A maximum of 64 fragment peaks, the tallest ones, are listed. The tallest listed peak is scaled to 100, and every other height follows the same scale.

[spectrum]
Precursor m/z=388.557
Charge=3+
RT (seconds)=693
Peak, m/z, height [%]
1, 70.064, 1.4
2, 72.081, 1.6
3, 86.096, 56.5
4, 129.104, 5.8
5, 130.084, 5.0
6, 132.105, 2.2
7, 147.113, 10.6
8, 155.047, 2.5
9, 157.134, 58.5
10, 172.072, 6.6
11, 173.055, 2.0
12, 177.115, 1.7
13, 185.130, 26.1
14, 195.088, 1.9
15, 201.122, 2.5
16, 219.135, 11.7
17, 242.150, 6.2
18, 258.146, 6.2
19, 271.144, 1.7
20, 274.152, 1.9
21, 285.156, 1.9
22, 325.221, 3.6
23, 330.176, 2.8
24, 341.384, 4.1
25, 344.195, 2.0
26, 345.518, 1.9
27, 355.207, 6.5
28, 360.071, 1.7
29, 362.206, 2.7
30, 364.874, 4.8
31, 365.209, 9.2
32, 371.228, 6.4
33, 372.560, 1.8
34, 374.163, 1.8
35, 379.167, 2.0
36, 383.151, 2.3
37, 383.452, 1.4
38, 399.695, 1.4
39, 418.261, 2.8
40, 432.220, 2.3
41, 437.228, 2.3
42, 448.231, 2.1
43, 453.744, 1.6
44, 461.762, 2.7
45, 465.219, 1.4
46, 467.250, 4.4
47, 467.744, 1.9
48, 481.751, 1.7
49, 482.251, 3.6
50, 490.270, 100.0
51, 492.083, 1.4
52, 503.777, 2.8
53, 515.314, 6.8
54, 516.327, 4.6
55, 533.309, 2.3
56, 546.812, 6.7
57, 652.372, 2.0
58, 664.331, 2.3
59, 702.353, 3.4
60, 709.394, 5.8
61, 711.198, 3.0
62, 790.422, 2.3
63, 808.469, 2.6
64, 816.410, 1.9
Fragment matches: P immonium (70.06) | V immonium (72.08) | L/I immonium (86.10) | y1-H2O (129.10) | y1-NH3 (130.08) | y1 (147.11) | a2 (157.13) | internal GN (172.07) | b2 (185.13) | internal GH (195.09) | y4-NH3 2+ (201.12) | b3 (242.15) | internal LGN (285.16) | y7 2+ (355.21) | y11 3+ (364.87) | y4 (418.26) | y9 2+ (461.76) | y10-NH3 2+ (481.75) | y10 2+ (490.27) | y5 (515.31) | y11 2+ (546.81) | y6 (652.37) | y7 (709.39) | y8 (808.47)
Potential peptides:
#1 ALGNVGHPASIK - near certain
Mods: none | Molecular formula: C51H86N16O15 | Calculated monoisotopic mass: 1162.6459 Da | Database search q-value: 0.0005 | Observed mass: 1162.649 Da

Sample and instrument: Digest: trypsin. Fragmentation: CID.